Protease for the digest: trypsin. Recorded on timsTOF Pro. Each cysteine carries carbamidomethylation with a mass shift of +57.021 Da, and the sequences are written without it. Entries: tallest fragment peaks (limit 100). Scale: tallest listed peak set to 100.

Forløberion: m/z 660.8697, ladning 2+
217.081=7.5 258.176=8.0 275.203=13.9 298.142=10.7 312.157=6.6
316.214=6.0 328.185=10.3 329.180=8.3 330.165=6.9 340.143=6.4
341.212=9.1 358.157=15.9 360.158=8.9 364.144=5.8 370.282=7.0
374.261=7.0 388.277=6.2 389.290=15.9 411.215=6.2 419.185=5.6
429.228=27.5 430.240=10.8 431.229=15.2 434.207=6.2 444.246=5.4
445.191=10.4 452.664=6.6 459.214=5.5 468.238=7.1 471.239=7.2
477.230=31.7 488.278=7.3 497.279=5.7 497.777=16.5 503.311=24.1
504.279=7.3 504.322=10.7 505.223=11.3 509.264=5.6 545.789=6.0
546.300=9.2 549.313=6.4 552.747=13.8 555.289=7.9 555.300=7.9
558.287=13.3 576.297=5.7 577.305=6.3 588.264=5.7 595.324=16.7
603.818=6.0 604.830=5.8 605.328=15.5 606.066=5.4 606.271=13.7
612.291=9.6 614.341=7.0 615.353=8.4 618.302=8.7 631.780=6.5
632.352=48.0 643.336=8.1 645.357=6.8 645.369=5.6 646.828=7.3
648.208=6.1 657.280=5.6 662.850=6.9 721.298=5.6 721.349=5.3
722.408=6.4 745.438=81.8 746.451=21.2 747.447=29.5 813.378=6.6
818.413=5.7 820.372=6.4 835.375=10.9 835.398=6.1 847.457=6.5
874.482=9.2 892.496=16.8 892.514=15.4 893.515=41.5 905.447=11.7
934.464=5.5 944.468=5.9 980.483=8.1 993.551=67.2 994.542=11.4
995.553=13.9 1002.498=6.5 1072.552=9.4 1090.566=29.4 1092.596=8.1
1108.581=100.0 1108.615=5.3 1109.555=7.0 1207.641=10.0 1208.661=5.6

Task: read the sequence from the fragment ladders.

With m/z 660.8697 and charge 2+, the precursor has a neutral mass of 1319.725 Da.

Starting from water plus a proton (19.018), the y series reads from the C-terminus:
y2 275.203: +256.185 = a gap consistent with K + K
y4 503.311: +228.108 = a mass that would fit D + L/I, or E + V, or M + P
y5 632.352: +129.041 = E
y6 745.438: +113.086 = L/I
y7 892.514: +147.076 = F
y8 993.551: +101.037 = T
y9 1108.581: +115.030 = D
y10 1207.641: +99.060 = V
From: last y ion; to: whole peptide (MH+); difference: 113.09 = L/I

b ions read from the N-terminal end; the starting point is a proton (1.007):
b? 328.185: +327.178 = a gap that this step does not resolve
b? 429.228: +101.043 = T
b? 576.297: +147.069 = F
b? 818.413: +242.116 = a mass that would fit E + L/I, or N + Q

The steps fix LVDTFLE[gap 228.108][gap 256.185], where a mass stands for residues that they leave open. I and L are not distinguished.

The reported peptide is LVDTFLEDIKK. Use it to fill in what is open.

The gap of 228.108 is DI, calculated 228.111.
The gap of 256.185 is KK, calculated 256.190.
The peptide's calculated mass is 1319.734 Da.

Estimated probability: 99%
Annotation: 275.203 [y2], 503.311 [y4], 632.352 [y5], 745.438 [y6], 892.514 [y7], 993.551 [y8], 497.279 [y8++], 1108.581 [y9], 1207.641 [y10], 328.185 [b3], 429.228 [b4], 576.297 [b5], 818.413 [b7], 258.176 [y2-NH3], 614.341 [y5-H2O], 874.482 [y7-H2O], 488.278 [y8-H2O++], 1090.566 [y9-H2O], 545.789 [y9-H2O++], 595.324 [y10-H2O++], 411.215 [b4-H2O], 558.287 [b5-H2O], 358.157 [LED internal], 364.144 [DTF internal], 471.239 [LEDI internal], 477.230 [DTFL internal], 505.223 [FLED internal]